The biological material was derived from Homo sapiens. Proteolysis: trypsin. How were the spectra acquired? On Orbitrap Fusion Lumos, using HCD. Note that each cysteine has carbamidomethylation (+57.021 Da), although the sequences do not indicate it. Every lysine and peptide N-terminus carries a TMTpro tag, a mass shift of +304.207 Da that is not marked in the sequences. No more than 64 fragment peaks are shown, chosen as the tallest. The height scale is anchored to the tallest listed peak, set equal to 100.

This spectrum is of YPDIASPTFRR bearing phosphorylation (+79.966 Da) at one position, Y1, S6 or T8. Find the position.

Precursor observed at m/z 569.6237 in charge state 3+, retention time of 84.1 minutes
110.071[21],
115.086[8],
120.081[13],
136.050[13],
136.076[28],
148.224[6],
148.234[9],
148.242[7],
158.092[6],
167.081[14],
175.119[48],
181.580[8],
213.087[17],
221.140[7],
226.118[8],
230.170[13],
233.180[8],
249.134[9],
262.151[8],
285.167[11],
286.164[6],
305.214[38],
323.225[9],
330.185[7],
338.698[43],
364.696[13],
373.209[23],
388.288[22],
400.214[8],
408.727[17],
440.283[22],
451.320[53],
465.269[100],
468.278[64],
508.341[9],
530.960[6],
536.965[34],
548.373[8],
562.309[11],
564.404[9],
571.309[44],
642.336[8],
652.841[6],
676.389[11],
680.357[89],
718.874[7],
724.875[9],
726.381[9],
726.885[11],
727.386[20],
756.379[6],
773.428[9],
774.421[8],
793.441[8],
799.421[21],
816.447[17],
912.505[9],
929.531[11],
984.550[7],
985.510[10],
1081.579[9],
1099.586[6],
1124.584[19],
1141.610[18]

The modification is assigned to S6: YPDIAS(+79.97)PTFRR. A fit to y5(2+) at 338.698 and y5 at 676.389 is obtained with S6 and not with T8. Judged by b1 at 468.278, b3 at 680.357 and b4 at 793.441, the fit is to S6 and not to Y1.

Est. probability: 0.99
Ions assigned: 120.081 is immonium F | 136.076 is immonium Y | 158.092 is y1-NH3 | 175.119 is y1 | 213.087 is PD internal | 305.214 is tag ion | 330.185 is y5-NH3(2+) | 338.698 is y5(2+) | 373.209 is y6-H3PO4(2+) | 408.727 is y7-H3PO4(2+) | 440.283 is a1 | 465.269 is y8-H3PO4(2+) | 468.278 is b1 | 536.965 is precursor-H3PO4(3+) | 562.309 is y4-NH3 | 571.309 is y10-H3PO4(2+) | 676.389 is y5 | 680.357 is b3 | 793.441 is b4 | 816.447 is y7-H3PO4 | 929.531 is y8-H3PO4 | 1141.610 is y10-H3PO4